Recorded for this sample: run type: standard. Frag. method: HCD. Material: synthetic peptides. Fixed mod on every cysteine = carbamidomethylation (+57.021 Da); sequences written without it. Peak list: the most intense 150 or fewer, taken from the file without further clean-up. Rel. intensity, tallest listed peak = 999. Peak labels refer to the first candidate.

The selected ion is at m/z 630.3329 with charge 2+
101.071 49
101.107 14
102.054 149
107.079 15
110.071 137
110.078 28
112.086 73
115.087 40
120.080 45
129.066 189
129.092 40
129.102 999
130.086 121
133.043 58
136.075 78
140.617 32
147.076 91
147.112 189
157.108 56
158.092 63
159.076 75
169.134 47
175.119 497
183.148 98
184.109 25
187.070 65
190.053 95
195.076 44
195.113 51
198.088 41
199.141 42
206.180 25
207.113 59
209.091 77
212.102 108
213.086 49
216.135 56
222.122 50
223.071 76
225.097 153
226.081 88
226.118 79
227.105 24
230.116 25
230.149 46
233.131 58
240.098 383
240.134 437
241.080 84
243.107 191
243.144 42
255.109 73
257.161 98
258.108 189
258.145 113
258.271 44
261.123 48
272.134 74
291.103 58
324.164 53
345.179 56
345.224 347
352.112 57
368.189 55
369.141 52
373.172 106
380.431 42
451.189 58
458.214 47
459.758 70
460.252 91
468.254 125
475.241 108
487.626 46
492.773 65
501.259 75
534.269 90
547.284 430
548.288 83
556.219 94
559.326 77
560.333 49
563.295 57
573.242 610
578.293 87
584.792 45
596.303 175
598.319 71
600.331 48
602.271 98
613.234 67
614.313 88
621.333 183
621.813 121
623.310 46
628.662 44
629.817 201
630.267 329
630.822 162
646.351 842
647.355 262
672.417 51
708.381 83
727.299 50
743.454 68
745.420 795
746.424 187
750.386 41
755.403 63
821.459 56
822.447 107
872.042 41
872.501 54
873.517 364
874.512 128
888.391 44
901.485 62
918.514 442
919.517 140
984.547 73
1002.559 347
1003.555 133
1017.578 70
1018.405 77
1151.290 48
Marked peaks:
646.35 → y6
745.42 → y7
175.12 → y1
240.13 → internal-EK-18
547.28 → y5
240.10 → b2-18
873.52 → y8
1002.56 → y9
345.22 → y3
647.36 → y6+i
258.11 → b2
746.42 → y7+i
621.33 → p-18^2
596.30 → b5-18
102.05 → a1
1003.56 → y9+i
874.51 → y8+i
258.15 → internal-EK
373.17 → internal-VSDA
257.16 → y2-17
460.25 → y4
534.27 → b10-18^2
614.31 → b5
241.08 → b2-17
548.29 → y5+i
159.08 → internal-DA-28
984.55 → y9-18
112.09 → R-17 immonium
187.07 → internal-DA
492.77 → y9-18^2
158.09 → y1-17
157.11 → y1-18
369.14 → b3-18
101.07 → Q immonium
230.15 → internal-EK-28
230.12 → a2
101.11 → K immonium
Suggested sequence: EQEKVVSDAVR (very high)
PTMs: none | Theoretical neutral mass: 1258.6517 Da | Share of listed intensity explained: 46% | Measured neutral mass: 1258.651 Da